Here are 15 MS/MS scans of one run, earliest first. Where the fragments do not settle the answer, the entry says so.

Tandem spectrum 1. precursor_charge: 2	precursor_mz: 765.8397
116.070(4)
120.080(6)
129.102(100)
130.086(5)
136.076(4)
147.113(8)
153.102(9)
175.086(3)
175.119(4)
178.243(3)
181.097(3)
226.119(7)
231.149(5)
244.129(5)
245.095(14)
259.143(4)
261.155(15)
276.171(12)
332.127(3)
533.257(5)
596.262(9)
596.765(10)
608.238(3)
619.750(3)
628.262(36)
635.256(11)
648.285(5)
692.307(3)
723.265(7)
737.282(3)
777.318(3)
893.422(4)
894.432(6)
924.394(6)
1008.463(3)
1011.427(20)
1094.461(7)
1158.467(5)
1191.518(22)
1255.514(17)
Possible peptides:
  FKPM[Oxidation]SFEDE[Methyl]ENK (45%)
  FKPM[Oxidation]SFEDEE[Methyl]NK (45%)
The site of the modification is ambiguous.
Peak annotations under the best match: [(129.102, "y1-H2O"), (628.262, "y10²⁺"), (1191.518, "y10-CH4SO"), (1011.427, "y8"), (1255.514, "y10"), (261.155, "y2"), (276.171, "b2"), (596.765, "y10-CH4SO²⁺ isotope"), (596.262, "y10-CH4SO²⁺"), (147.113, "y1"), (1094.461, "y9-CH4SO"), (723.265, "internal-PM[Oxidation]SFED"), (120.080, "imm F"), (924.394, "y7"), (1158.467, "y9"), (648.285, "y5"), (130.086, "y1-NH3"), (533.257, "y4"), (244.129, "y2-NH3"), (259.143, "b2-NH3"), (332.127, "internal-PM[Oxidation]S"), (619.750, "y10-NH3²⁺"), (692.307, "y11²⁺"), (608.238, "internal-PM[Oxidation]SFE")]

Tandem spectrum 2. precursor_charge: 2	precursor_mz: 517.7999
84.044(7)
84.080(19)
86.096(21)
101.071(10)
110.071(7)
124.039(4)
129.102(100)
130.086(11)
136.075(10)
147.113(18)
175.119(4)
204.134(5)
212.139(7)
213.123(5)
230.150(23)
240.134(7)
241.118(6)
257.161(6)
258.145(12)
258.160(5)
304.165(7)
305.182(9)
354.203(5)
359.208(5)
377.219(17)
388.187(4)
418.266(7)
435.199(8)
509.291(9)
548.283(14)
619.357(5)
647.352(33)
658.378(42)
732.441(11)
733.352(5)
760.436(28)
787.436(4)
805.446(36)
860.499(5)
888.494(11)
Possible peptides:
  TKFPE[Methyl]LTGK (90%)
Peak annotations: [(129.102, "y1-H2O"), (658.378, "y6"), (805.446, "y7"), (230.150, "b2"), (86.096, "imm L/I"), (84.080, "imm K-NH3"), (147.113, "y1"), (377.219, "b3"), (130.086, "y1-NH3"), (305.182, "y3"), (418.266, "y4"), (212.139, "b2-H2O"), (241.118, "internal-PE[Methyl]"), (204.134, "y2"), (354.203, "internal-PE[Methyl]L"), (213.123, "b2-NH3"), (359.208, "b3-H2O"), (388.187, "internal-FPE[Methyl]"), (787.436, "y7-H2O")]

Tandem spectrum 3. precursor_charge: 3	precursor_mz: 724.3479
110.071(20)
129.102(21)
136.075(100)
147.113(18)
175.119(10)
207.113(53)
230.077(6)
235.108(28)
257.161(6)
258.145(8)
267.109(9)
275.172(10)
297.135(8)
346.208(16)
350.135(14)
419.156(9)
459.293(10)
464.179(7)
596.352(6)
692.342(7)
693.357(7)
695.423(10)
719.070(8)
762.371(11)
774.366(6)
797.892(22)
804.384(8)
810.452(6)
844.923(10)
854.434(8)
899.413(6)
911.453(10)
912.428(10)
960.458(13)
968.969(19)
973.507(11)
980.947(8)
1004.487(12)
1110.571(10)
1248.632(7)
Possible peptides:
  YADNLAFEHH[Oxidation]FDVHLAQK (45%)
Peak annotations: [(136.075, "imm Y"), (207.113, "a2"), (235.108, "b2"), (797.892, "y13²⁺"), (129.102, "y1-H2O"), (110.071, "imm H"), (968.969, "y16²⁺"), (147.113, "y1"), (346.208, "y3"), (350.135, "b3"), (960.458, "y16-NH3²⁺"), (1004.487, "y17²⁺"), (762.371, "y12²⁺"), (275.172, "y2"), (695.423, "y6"), (1110.571, "y9"), (911.453, "y15²⁺"), (459.293, "y4"), (267.109, "internal-EH"), (258.145, "y2-NH3"), (854.434, "y14²⁺"), (464.179, "b4"), (596.352, "y5"), (257.161, "y2-H2O"), (230.077, "internal-DN"), (810.452, "y7")]

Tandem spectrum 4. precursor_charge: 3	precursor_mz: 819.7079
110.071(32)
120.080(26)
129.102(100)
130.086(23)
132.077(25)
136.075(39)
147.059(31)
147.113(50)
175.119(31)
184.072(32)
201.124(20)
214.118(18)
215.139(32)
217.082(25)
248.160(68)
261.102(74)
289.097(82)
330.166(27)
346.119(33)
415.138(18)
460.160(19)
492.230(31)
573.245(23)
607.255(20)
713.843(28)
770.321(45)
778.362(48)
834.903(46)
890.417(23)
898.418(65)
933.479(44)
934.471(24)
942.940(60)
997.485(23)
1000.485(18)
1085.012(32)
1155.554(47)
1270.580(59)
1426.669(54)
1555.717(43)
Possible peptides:
  NC[Propionamide]GNLSEIEGVDGTVKYDDETK (75%)
Peak annotations: [(129.102, "y1-H2O"), (289.097, "b2"), (261.102, "a2"), (248.160, "y2"), (898.418, "y7"), (942.940, "y17²⁺"), (1270.580, "y11"), (1426.669, "y13"), (147.113, "y1"), (778.362, "y14²⁺"), (1155.554, "y10"), (834.903, "y15²⁺"), (770.321, "y6"), (1555.717, "y14"), (136.075, "imm Y"), (346.119, "b3"), (1085.012, "y20²⁺"), (492.230, "y4"), (713.843, "y13²⁺"), (330.166, "internal-LSE"), (217.082, "internal-SE"), (573.245, "b5"), (130.086, "y1-NH3"), (997.485, "y8"), (890.417, "y16-H2O²⁺"), (201.124, "internal-LS"), (607.255, "y5"), (460.160, "b4")]

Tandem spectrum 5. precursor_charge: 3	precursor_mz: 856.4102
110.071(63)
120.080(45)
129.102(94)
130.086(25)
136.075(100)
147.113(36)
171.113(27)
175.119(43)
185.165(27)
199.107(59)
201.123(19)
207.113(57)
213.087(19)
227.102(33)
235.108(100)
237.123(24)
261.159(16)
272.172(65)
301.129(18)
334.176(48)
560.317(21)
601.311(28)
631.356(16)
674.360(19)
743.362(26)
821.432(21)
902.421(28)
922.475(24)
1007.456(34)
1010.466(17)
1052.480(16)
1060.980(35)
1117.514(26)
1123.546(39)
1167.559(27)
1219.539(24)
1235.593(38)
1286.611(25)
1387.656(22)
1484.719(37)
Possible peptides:
  YAVITSVDRDDLPDYGADHW[Dioxidation]VK (40%)
Peak annotations: [(136.075, "imm Y"), (235.108, "b2"), (129.102, "y1-H2O"), (110.071, "imm H"), (207.113, "a2"), (334.176, "b3"), (1235.593, "b11"), (147.113, "y1"), (1060.980, "y18²⁺"), (1007.456, "y8"), (601.311, "y4"), (171.113, "internal-AV"), (1117.514, "y19²⁺"), (130.086, "y1-NH3"), (1219.539, "y10"), (213.087, "internal-PD"), (1010.466, "y17²⁺"), (1052.480, "b19²⁺")]

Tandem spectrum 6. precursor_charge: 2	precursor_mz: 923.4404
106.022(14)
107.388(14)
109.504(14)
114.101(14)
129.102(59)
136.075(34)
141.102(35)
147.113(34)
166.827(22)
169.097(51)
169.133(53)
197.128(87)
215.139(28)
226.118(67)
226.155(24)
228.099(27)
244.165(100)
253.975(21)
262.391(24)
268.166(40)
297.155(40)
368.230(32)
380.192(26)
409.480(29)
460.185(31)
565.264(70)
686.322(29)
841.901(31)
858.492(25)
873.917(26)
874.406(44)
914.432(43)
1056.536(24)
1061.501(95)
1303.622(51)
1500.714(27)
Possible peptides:
  VPAGAM[Oxidation]LEFSYVGM[Dioxidation]TPK (85%)
Peak annotations: [(244.165, "y2"), (1061.501, "y9"), (197.128, "b2"), (565.264, "y5"), (226.118, "internal-PAG"), (129.102, "y1-H2O"), (169.133, "a2"), (169.097, "internal-PA"), (1303.622, "y11"), (914.432, "y8"), (297.155, "internal-PAGA"), (268.166, "b3"), (141.102, "internal-PA-CO"), (136.075, "imm Y"), (147.113, "y1"), (226.155, "y2-H2O")]

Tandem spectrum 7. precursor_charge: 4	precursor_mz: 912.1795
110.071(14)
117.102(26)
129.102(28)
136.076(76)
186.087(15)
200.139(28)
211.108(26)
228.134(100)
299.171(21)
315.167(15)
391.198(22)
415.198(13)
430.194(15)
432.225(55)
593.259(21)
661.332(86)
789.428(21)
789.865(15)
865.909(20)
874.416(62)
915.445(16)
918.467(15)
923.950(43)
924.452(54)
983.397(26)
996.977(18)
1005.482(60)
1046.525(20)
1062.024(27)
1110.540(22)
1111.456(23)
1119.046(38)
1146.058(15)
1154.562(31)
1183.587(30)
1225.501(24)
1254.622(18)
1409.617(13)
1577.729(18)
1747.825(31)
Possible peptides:
  VQSDYSSTDAGNLANLYVGLC[Carbamidomethyl]YAHQEKPNW[Oxidation]TK (70%)
Peak annotations: [(228.134, "b2"), (661.332, "y5"), (136.076, "imm Y"), (874.416, "y14²⁺"), (1005.482, "y16²⁺"), (432.225, "y3-H2O"), (924.452, "y15²⁺ isotope"), (923.950, "y15²⁺"), (1119.046, "y18²⁺"), (1747.825, "y14"), (1154.562, "y19²⁺"), (1183.587, "y9"), (200.139, "a2"), (129.102, "y1-H2O"), (1062.024, "y17²⁺"), (983.397, "b9"), (211.108, "b2-NH3"), (1225.501, "b12"), (1111.456, "b11"), (1110.540, "y18-NH3²⁺"), (391.198, "internal-NLY"), (789.428, "y6"), (593.259, "b5"), (299.171, "internal-NLA"), (865.909, "y14-NH3²⁺"), (1046.525, "y8"), (1577.729, "y12"), (996.977, "y16-NH3²⁺"), (1254.622, "y10"), (915.445, "y15-NH3²⁺"), (1146.058, "y19-NH3²⁺"), (430.194, "b4"), (315.167, "b3"), (186.087, "internal-AN"), (918.467, "y7"), (110.071, "imm H"), (1409.617, "b14")]

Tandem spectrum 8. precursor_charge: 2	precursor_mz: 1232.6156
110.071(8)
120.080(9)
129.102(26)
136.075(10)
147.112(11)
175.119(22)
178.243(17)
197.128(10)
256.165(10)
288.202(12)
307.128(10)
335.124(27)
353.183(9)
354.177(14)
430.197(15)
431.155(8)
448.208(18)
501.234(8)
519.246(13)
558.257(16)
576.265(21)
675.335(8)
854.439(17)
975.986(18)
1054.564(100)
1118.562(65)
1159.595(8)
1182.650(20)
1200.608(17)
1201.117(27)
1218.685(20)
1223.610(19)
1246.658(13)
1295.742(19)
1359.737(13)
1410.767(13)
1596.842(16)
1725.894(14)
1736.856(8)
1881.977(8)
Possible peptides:
  [Acetyl]-EYLAGVEWDIKPGITVSM[Oxidation]GGQR (25%)
  [Acetyl]-EYLAGVEWDIKP[Oxidation]GITVSMGGQR (10%)
The site of the modification is ambiguous.
Peak annotations under the best match: [(1054.564, "y11-CH4SO"), (1118.562, "y11"), (335.124, "b2"), (1201.117, "precursor-CH4SO²⁺ isotope"), (175.119, "y1"), (576.265, "b5"), (1223.610, "precursor-H2O²⁺"), (1295.742, "y13-CH4SO"), (448.208, "b3"), (1200.608, "precursor-CH4SO²⁺"), (1596.842, "y15-CH4SO"), (558.257, "b5-H2O"), (430.197, "b3-H2O"), (1725.894, "y16-CH4SO"), (519.246, "b4"), (1246.658, "y12"), (1359.737, "y13"), (1410.767, "y14-CH4SO"), (136.075, "imm Y"), (307.128, "a2"), (431.155, "internal-EWD"), (675.335, "b6"), (501.234, "b4-H2O"), (1881.977, "y18-CH4SO")]

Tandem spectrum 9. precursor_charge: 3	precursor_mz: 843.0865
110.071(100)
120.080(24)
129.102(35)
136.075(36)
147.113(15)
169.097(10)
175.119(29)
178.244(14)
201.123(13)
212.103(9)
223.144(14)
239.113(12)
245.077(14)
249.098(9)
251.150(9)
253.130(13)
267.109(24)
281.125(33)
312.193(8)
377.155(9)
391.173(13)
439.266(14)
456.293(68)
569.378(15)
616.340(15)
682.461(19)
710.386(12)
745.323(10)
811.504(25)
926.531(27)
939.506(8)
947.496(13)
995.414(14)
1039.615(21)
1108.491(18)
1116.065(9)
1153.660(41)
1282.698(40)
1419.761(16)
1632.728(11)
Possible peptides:
  HEQGWVDE[Methyl]LHENLDELIPAIR (55%)
  HE[Methyl]QGWVDELHENLDELIPAIR (15%)
  HEQGWVD[Methyl]ELHENLDELIPAIR (15%)
The site of the modification is ambiguous.
Peak annotations under the best match: [(110.071, "imm H"), (456.293, "y4"), (1153.660, "y10"), (1282.698, "y11"), (175.119, "y1"), (926.531, "y8"), (811.504, "y7"), (267.109, "b2"), (1039.615, "y9"), (682.461, "y6"), (1419.761, "y12"), (569.378, "y5"), (439.266, "y4-NH3"), (245.077, "internal-DE"), (995.414, "b8"), (239.113, "a2"), (710.386, "y12²⁺"), (169.097, "internal-PA"), (249.098, "b2-H2O"), (251.150, "internal-LH"), (377.155, "b3-H2O")]

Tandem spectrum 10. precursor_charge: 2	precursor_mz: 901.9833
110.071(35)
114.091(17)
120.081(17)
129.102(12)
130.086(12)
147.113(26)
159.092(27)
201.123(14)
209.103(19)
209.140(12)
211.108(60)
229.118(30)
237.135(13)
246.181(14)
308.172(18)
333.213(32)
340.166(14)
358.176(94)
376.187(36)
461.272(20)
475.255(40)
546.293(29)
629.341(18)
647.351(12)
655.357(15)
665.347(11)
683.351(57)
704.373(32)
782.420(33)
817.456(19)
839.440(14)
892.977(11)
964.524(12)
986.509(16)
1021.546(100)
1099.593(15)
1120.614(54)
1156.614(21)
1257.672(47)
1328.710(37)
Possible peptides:
  [Acetyl]-VSFVAHVGFLGWQSVK (90%)
Peak annotations: [(1021.546, "y9"), (358.176, "b3-H2O"), (211.108, "b2-H2O"), (683.351, "b6"), (1120.614, "y10"), (1257.672, "y11"), (475.255, "b4"), (1328.710, "y12"), (376.187, "b3"), (110.071, "imm H"), (782.420, "b7"), (704.373, "y6"), (333.213, "y3"), (229.118, "b2"), (546.293, "b5"), (159.092, "imm W"), (147.113, "y1"), (1156.614, "b11"), (461.272, "y4"), (817.456, "y7"), (209.103, "internal-AH"), (629.341, "y11²⁺"), (308.172, "internal-VAH"), (114.091, "a1"), (120.081, "imm F"), (986.509, "b9"), (655.357, "a6"), (1099.593, "b10"), (246.181, "y2"), (201.123, "a2"), (839.440, "b8"), (237.135, "internal-HV"), (964.524, "y8"), (130.086, "y1-NH3"), (129.102, "y1-H2O"), (647.351, "y5"), (209.140, "internal-HV-CO"), (892.977, "precursor-H2O²⁺")]

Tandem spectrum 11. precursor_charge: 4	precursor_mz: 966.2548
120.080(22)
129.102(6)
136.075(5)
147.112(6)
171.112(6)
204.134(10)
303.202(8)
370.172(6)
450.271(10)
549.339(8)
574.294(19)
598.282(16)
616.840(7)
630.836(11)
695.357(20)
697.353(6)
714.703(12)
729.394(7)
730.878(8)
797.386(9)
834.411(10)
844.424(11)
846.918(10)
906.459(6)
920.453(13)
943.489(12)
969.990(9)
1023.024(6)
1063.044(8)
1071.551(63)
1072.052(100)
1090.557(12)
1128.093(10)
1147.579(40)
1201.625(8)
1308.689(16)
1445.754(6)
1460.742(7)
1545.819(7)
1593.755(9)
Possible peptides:
  [Delta:H(2)C(2)]-TKGGM[Oxidation]IVDVFGIEAFLPGSQIDVHPIRDYDVFVGK (75%)
Peak annotations: [(1072.052, "y19²⁺ isotope"), (1071.551, "y19²⁺"), (1147.579, "b11"), (120.080, "imm F"), (695.357, "b13²⁺"), (574.294, "b11²⁺"), (1308.689, "y11"), (598.282, "internal-PGSQID"), (943.489, "b9"), (714.703, "y19³⁺"), (1090.557, "b10"), (630.836, "b12²⁺"), (844.424, "b8"), (204.134, "y2"), (1128.093, "y20²⁺"), (450.271, "y4"), (549.339, "y5"), (1201.625, "y21²⁺"), (730.878, "b14²⁺"), (303.202, "y3"), (1063.044, "y19-NH3²⁺"), (729.394, "b7"), (1460.742, "b14"), (1445.754, "y12"), (129.102, "y1-H2O"), (1023.024, "y18²⁺"), (370.172, "internal-PGSQ"), (171.112, "internal-GI"), (147.112, "y1"), (136.075, "imm Y")]

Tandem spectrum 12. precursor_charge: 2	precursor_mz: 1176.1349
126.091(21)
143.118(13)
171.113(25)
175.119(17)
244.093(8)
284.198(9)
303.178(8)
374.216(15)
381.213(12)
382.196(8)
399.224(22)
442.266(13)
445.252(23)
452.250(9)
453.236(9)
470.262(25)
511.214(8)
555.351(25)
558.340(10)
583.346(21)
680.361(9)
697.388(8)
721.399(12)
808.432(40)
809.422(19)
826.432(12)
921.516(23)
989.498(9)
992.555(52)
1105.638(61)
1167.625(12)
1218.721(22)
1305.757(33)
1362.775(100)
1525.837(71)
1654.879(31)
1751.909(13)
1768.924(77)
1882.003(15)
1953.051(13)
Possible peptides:
  [Acetyl]-KLDAINEYGSILALSYIAAQR (90%)
Peak annotations: [(1362.775, "y13"), (1768.924, "y16"), (1525.837, "y14"), (1105.638, "y10"), (992.555, "y9"), (808.432, "y7"), (1305.757, "y12"), (1654.879, "y15"), (555.351, "a5"), (171.113, "b1"), (470.262, "b4"), (921.516, "y8"), (445.252, "y4"), (399.224, "b3"), (1218.721, "y11"), (583.346, "b5"), (175.119, "y1"), (1882.003, "y17"), (374.216, "y3"), (1953.051, "y18"), (1751.909, "y16-NH3"), (143.118, "a1"), (442.266, "a4"), (826.432, "b7"), (1167.625, "precursor-NH3²⁺"), (381.213, "b3-H2O"), (721.399, "y6"), (558.340, "y5"), (452.250, "b4-H2O"), (680.361, "b12²⁺"), (989.498, "b8"), (284.198, "b2"), (453.236, "b4-NH3"), (303.178, "y2"), (382.196, "b3-NH3"), (697.388, "b6"), (244.093, "internal-NE")]

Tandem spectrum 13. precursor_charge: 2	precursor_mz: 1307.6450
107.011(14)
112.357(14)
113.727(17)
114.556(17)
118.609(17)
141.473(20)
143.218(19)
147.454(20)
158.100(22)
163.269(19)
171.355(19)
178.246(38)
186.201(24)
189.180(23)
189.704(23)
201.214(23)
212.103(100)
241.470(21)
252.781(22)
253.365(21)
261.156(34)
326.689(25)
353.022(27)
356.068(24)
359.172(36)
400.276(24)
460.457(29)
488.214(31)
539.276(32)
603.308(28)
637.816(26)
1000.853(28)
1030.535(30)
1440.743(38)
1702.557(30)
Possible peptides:
  [Delta:H(2)C(2)]-NAFESVSLDNAPALEQLWLNDNK (40%)
Peak annotations: [(212.103, "b2"), (1440.743, "y12"), (359.172, "b3"), (261.156, "y2"), (488.214, "b4"), (1030.535, "y8"), (603.308, "y5")]

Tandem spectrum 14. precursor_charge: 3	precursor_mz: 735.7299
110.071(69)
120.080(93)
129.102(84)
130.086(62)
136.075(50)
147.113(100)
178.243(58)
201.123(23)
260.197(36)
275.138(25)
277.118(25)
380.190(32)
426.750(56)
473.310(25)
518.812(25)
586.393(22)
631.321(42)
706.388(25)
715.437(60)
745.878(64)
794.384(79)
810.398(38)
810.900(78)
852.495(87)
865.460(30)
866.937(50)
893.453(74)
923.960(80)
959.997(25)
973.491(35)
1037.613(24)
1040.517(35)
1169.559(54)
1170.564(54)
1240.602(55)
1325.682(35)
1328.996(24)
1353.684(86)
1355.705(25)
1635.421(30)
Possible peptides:
  [Acetyl]-RGFEVYVFEALHEIGGVLK (35%)
Peak annotations: [(147.113, "y1"), (120.080, "imm F"), (852.495, "y8"), (1353.684, "b11"), (129.102, "y1-H2O"), (923.960, "b16²⁺"), (794.384, "b6"), (893.453, "b7"), (110.071, "imm H"), (745.878, "b12²⁺"), (130.086, "y1-NH3"), (715.437, "y7"), (426.750, "y8²⁺"), (1240.602, "b10"), (1170.564, "b9 isotope"), (1169.559, "b9"), (866.937, "b14²⁺"), (136.075, "imm Y"), (631.321, "b5"), (810.398, "b13²⁺"), (260.197, "y2"), (973.491, "b17²⁺"), (1040.517, "b8"), (1325.682, "a11"), (380.190, "internal-LHE"), (865.460, "a7"), (277.118, "internal-FE"), (518.812, "y10²⁺"), (473.310, "y5"), (586.393, "y6")]

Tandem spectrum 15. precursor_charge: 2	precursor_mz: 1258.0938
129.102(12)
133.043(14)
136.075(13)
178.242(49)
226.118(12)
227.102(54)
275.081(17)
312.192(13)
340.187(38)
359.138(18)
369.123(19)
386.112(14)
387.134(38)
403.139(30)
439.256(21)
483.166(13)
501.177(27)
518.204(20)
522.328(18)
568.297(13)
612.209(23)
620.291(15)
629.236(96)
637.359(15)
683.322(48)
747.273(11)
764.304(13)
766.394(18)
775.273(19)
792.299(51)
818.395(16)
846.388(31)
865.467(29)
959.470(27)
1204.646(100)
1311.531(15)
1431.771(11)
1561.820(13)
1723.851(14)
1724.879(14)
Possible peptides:
  [Delta:H(2)C(2)]-EAC[Carbamidomethyl]NQYYENIPEIVEDYLVK (85%)
Peak annotations: [(1204.646, "y10"), (629.236, "b5"), (227.102, "b2"), (792.299, "b6"), (683.322, "internal-PEIVED"), (340.187, "internal-IPE"), (387.134, "b3"), (403.139, "internal-C[Carbamidomethyl]NQ"), (865.467, "y7"), (501.177, "b4"), (612.209, "b5-NH3"), (439.256, "internal-PEIV"), (775.273, "b6-NH3"), (369.123, "b3-H2O"), (359.138, "a3"), (766.394, "y6"), (522.328, "y4"), (275.081, "internal-C[Carbamidomethyl]N"), (637.359, "y5"), (1311.531, "b10"), (133.043, "imm C(cam)"), (568.297, "internal-PEIVE"), (764.304, "a6"), (483.166, "b4-H2O"), (136.075, "imm Y"), (129.102, "y1-H2O"), (1431.771, "y12")]

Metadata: The sample analysed here came from Prevotella intermedia ATCC 25611 = DSM 20706. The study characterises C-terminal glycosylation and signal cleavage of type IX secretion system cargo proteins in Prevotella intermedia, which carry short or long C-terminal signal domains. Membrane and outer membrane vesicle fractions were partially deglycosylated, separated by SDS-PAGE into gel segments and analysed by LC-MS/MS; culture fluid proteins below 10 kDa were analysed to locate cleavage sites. The sample: strain: ATCC 25611; medium: brain-heart infusion and tryptic soy broth with hemin, vitamin K and cysteine; time: 24 h growth. Proteins were digested with trypsin. Spectra from Orbitrap Fusion Lumos.